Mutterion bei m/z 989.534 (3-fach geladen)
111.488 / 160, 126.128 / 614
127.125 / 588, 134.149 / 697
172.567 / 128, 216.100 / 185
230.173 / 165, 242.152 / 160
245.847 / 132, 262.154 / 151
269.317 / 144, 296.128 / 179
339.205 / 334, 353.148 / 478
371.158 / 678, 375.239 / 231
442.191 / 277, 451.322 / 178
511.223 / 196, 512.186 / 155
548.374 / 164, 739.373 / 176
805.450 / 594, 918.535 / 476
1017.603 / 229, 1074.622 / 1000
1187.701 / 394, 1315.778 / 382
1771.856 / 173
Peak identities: 216.100 internal QS | 242.152 internal LQ | 262.154 y2 | 296.128 b3-H2O | 339.205 internal PLQ | 353.148 b4-H2O | 371.158 b4 | 375.239 y3 | 442.191 b5 | 511.223 b6-H2O | 739.373 b8 | 805.450 y7 | 918.535 y8 | 1017.603 y9 | 1074.622 y10 | 1187.701 y11 | 1315.778 y12
Peptide matches:
  Q[Ammonia-loss]TTGASPLQGVTAQQSLQLGVLSTLELSR - 0.35
  none of these - 0.65
Precursor neutral mass: 2965.580 Da

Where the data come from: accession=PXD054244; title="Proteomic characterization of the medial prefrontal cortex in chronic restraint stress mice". organism=Mus musculus. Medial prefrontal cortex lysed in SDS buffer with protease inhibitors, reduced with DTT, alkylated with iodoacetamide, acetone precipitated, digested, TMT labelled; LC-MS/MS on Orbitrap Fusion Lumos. Experimental condition: material: medial prefrontal cortex. Peptides were generated by digestion with trypsin. The data come from Orbitrap Fusion Lumos.